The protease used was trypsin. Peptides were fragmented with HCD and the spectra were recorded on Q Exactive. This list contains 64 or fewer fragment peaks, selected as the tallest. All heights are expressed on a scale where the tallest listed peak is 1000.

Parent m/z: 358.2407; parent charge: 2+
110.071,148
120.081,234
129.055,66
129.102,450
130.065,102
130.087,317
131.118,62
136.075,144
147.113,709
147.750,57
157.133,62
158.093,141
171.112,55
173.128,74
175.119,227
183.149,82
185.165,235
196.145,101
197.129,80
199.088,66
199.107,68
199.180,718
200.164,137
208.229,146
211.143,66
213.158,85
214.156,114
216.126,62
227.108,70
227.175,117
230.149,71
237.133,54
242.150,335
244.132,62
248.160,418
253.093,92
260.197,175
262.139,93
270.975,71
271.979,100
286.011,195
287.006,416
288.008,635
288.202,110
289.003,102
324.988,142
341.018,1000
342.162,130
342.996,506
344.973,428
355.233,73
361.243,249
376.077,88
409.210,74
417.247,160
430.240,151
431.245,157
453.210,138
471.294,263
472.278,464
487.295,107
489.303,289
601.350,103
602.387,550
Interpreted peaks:
y1 147.113
y2 248.160
y3 361.243
y6 602.387
b2 171.112
b3 242.150
b4 355.233
y1-H2O 129.102
y1-NH3 130.087
y2-H2O 230.149
a3 214.156
First choice: LGALITK
ID confidence: almost certain, 98%
Modified residues: none; Elemental formula: C33H62N8O9; Error: +4.0 ppm; Share of listed intensity explained: 26%; Cleavages seen: 6 of 6; Order not fixed by the main ion series: none